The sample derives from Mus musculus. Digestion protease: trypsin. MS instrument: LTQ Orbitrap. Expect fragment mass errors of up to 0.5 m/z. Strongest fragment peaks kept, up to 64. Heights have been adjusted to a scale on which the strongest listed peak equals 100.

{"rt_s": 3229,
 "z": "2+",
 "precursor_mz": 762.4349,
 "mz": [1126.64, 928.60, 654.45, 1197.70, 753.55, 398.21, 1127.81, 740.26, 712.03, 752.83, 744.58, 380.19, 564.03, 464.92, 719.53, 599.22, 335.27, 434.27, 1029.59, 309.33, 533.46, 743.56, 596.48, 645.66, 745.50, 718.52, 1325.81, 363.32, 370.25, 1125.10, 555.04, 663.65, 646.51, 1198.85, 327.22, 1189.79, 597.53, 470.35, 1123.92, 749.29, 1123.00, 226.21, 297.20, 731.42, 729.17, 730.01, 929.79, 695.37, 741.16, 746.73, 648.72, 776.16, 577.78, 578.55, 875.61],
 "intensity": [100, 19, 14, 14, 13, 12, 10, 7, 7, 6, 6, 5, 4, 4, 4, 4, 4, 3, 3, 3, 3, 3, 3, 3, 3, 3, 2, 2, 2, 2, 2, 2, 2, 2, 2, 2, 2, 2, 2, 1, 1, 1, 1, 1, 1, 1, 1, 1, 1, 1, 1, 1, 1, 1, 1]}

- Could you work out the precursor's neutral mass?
  1522.855 Da, found by subtracting 1.00728 from the m/z and multiplying the difference by 2.

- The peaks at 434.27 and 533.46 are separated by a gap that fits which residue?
  Between the peaks lies a gap of 99.19, matching valine (V), for which the residue mass is 99.07.

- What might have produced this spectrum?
  TPQAPTPANLVVGPR[+6.0201] - 0.99

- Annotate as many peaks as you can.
  y3 +GPR[+6.0201] at 335.27, y4 +V at 434.27, y5 +V at 533.46, y9 at 928.60, y9++ at 464.92, y10 +T at 1029.59, y11 +P at 1126.64, y11++ at 564.03, y12 +A at 1197.70, y14++ +PQ at 712.03, b3 +TPQ at 327.22, b4 +A at 398.21, b6 +PT at 596.48, y7-NH3 at 743.56, y13-H2O++ at 654.45, b4-H2O at 380.19, a4 at 370.25, parent-H2O++ at 753.55, y9 isotope at 929.79, y11 isotope at 1127.81, y12 isotope at 1198.85

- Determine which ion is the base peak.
  What appears at m/z 1126.64 is y11, namely the last 11 residues (PTPANLVVGPR), charge 1+.

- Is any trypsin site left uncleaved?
  None.

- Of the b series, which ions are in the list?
  b3, b4 and b6.

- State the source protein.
  Serine/arginine repetitive matrix protein 2 (Srrm2, Q8BTI8), residues 2281 to 2295.